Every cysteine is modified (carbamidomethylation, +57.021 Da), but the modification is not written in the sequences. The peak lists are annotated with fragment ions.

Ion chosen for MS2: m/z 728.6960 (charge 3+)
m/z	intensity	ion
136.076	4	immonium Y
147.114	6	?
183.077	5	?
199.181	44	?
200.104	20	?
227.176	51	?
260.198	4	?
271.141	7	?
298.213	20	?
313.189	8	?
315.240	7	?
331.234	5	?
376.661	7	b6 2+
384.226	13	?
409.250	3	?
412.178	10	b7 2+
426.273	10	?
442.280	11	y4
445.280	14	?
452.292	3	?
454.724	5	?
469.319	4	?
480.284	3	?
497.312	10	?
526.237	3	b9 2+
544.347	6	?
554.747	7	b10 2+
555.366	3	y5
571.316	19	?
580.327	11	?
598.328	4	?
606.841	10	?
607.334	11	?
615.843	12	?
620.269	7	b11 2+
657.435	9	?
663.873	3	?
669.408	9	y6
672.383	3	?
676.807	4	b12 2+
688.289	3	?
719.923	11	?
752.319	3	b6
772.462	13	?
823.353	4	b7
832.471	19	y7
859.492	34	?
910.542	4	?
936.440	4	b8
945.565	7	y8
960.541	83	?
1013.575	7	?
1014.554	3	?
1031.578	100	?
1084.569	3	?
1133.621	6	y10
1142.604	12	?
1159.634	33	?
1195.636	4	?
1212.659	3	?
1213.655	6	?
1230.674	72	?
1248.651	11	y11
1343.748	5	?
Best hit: NSHEFHAIN(deam)GMIYNLPGLR
Estimated confidence: 0.90
Chemical formula: C97H146N28O28S | Calculated mass: 2183.0582 Da | Explained intensity: 14% | Cleavages seen: 10 of 18 | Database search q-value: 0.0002 | Neutral mass: 2183.066 Da | Order not shown by the fragments: N1-H6, P16-R19

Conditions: The digestion used trypsin. Instrument: Orbitrap Fusion Lumos, HCD.